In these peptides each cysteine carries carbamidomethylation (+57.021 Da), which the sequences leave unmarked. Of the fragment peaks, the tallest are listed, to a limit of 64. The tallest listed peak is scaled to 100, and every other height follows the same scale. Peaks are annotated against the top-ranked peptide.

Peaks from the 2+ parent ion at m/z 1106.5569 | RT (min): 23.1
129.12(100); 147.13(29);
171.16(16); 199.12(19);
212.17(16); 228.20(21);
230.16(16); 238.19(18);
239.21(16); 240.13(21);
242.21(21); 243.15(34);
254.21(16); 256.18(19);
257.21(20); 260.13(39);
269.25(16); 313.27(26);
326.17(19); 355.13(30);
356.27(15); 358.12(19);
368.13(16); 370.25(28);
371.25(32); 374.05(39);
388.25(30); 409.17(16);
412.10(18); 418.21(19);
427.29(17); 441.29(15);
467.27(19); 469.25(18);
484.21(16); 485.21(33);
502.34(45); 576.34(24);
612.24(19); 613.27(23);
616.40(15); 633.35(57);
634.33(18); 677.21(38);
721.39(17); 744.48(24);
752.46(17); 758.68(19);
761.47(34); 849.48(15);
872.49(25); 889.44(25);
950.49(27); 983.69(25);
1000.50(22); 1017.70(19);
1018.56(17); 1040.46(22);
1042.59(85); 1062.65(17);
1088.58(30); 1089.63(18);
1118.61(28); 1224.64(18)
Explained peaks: y1 +K 147.13, y2 +L 260.13, y3 +Q 388.25, y4 +N 502.34, y5 +M 633.35, y6 +Q 761.47, y7 +Q 889.44, y9 +TQ 1118.61, b2 +VK 228.20, y1-H2O 129.12, y2-H2O 242.21, y2-NH3 243.15, y3-H2O 370.25, y3-NH3 371.25, y7-NH3 872.49, y8-NH3 1000.50, b4-NH3 409.17, y4-H2O or b12 2+ 484.21, y5 iso1 634.33
Best hit: VKPTGGPGGGGTQTQQQMNQLK
Confidence: 0.99
Competing matches: -
Mass error: -3.3 ppm | Share of listed intensity explained: 38% | Bond coverage: 9 of 21 | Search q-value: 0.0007 | Source protein: Probable ATP-dependent RNA helicase DDX6 (DDX6, P26196) | Location: 25-46 | Stretches of unproven order: V1-K2, P3-Q13, T14-Q15

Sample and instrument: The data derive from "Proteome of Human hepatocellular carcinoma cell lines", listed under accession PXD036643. Sampled organism(s): Homo sapiens. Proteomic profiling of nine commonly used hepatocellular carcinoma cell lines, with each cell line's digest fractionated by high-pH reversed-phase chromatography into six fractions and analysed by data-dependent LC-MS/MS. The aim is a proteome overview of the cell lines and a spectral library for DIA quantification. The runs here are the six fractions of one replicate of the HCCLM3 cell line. Conditions of this sample: run type: fraction series; strain: HCCLM3; material: cultured cells; health: hepatocellular carcinoma; medium: DMEM with 10% fetal bovine serum; extract: whole-cell lysate tryptic peptides, high-pH reversed-phase fractionated; fraction: 3. Protease used: trypsin. Acquisition: HCD on Q Exactive HF. The fragment scans are low resolution (about ±0.5 m/z).